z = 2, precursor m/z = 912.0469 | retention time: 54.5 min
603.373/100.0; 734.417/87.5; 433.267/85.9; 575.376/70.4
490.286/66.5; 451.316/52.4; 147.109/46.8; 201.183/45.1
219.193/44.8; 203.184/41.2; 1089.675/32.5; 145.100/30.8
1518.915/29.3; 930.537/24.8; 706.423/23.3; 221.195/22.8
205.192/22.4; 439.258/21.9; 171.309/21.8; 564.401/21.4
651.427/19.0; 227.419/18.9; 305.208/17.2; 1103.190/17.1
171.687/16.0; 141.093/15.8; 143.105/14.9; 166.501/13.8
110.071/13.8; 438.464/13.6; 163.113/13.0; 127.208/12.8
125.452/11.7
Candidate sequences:
* (itraq8)-QGLMPVLESLK(itraq8) (0.99)
Modified residues: an iTRAQ 8-plex tag on the N-terminus and an iTRAQ 8-plex tag on K11
Monoisotopic mass: 1822.0848 Da
Error: -3.0 ppm
Share of listed intensity explained: 55%
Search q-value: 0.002
Measured neutral mass: 1822.079 Da
Order not fixed by the main ion series: P5-V6, L7-E8
Peak labels:
603.373/100.0 b(3); 734.417/87.5 b(4); 433.267/85.9 b(1); 575.376/70.4 a(3)
490.286/66.5 b(2); 451.316/52.4 y(1); 147.109/46.8 n/a; 201.183/45.1 n/a
219.193/44.8 n/a; 203.184/41.2 n/a; 1089.675/32.5 y(7); 145.100/30.8 n/a
1518.915/29.3 n/a; 930.537/24.8 b(6); 706.423/23.3 a(4); 221.195/22.8 n/a
205.192/22.4 n/a; 439.258/21.9 n/a; 171.309/21.8 n/a; 564.401/21.4 y(2)
651.427/19.0 y(3); 227.419/18.9 n/a; 305.208/17.2 cleaved tag; 1103.190/17.1 n/a
171.687/16.0 n/a; 141.093/15.8 n/a; 143.105/14.9 n/a; 166.501/13.8 n/a
110.071/13.8 n/a; 438.464/13.6 n/a; 163.113/13.0 n/a; 127.208/12.8 n/a
125.452/11.7 n/a

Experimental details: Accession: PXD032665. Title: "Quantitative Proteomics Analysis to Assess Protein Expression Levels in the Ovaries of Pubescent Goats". The biological material was derived from Capra hircus. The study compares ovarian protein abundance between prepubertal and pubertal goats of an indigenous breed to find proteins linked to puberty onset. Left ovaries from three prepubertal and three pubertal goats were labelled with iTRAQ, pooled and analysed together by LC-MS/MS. The sample: strain: Anhui white goat; material: ovary; itraq mix: prepubertal and pubertal ovaries. Digestion of the proteins employed trypsin. The mass spectrometer used for acquisition was Q Exactive HF.